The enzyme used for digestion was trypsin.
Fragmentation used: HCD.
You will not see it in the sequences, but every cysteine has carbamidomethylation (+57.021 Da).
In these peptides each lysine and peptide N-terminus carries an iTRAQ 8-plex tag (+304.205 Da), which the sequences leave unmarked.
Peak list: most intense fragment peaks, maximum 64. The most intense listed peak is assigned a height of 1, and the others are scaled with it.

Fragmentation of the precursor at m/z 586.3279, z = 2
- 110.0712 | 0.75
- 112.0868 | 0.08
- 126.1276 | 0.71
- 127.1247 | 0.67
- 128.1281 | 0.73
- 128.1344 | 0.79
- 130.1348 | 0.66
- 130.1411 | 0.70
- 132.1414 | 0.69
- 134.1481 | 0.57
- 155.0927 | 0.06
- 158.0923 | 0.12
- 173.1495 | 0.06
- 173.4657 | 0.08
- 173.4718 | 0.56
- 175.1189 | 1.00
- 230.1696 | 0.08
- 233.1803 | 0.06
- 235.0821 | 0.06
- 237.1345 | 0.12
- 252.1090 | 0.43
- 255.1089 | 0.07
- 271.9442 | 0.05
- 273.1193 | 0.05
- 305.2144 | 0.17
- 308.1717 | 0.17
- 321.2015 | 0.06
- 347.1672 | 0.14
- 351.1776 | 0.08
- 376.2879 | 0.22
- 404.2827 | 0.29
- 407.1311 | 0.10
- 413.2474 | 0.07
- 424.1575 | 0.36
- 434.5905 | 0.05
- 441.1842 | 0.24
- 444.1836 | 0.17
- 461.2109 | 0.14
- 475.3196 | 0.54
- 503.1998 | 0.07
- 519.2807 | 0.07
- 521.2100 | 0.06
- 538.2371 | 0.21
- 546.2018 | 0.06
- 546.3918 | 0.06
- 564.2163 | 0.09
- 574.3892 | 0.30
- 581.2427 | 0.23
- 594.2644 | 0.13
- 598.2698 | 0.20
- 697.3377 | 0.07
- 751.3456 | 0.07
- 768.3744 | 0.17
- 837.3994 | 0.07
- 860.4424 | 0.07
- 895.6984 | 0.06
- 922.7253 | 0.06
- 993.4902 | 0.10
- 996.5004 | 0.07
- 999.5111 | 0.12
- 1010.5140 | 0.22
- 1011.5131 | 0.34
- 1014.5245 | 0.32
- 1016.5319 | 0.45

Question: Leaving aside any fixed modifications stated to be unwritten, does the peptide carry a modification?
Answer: No modifications to list.

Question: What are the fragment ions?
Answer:
110.07  immonium H
112.09  immonium R-17
158.09  y1-17
175.12  y1
273.12  y2-17
305.21  cleaved tag
308.17  int. AVH
347.17  y3
351.18  int. VHN
376.29  a1
404.28  b1
413.25  b5^2
424.16  int. HNGD
444.18  y4-17
461.21  y4
475.32  b2
546.39  a3
574.39  b3
581.24  y5-17
598.27  y5
697.34  y6
751.35  y7-17
768.37  y7

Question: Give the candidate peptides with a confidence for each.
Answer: VAVHNGDR (99%)

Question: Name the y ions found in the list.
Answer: y1, y3, y4, y5, y6 and y7.

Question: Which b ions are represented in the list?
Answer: b1, b2, b3 and b5.

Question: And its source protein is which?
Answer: Large ribosomal subunit protein uL6B (RPL9B, P51401), residues 55 to 62.

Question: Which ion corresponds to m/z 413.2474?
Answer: At m/z 413.2474 the ion is b5^2, which denotes the first 5 residues (VAVHN), charge 2+.